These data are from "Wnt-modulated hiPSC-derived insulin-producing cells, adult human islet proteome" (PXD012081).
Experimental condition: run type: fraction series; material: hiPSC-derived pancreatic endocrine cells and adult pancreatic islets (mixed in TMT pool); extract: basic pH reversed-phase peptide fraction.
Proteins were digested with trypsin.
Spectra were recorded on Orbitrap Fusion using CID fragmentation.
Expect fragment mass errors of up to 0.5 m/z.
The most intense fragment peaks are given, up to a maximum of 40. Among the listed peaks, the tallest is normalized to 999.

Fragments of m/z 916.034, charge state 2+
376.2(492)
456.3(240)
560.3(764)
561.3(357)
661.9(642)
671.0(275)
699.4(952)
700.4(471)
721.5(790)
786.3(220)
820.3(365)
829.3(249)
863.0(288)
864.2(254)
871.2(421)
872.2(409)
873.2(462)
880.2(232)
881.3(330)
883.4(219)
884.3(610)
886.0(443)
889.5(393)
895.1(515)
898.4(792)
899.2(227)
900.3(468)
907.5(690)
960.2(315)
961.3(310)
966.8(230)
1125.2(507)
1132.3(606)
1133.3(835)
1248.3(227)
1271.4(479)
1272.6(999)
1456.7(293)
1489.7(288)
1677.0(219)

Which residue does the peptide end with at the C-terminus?
Lysine (K)

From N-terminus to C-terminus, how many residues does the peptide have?
It contains 13 residues.

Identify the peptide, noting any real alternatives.
[+229.1629]-LLQDSSSPVDLAK[+229.1629]
Reliability: 99%

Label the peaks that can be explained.
376.2 [y1+] | 560.3 [y3+] | 871.2 [y6+] | 1132.3 [y9+] | 456.3 [b2+] | 699.4 [b4+] | 786.3 [b5+] | 873.2 [b6+] | 960.2 [b7+] | 1271.4 [b10+] | 671.0 [a4+] | 561.3 [y3+ M+1] | 700.4 [b4+ M+1]

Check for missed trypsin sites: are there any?
No.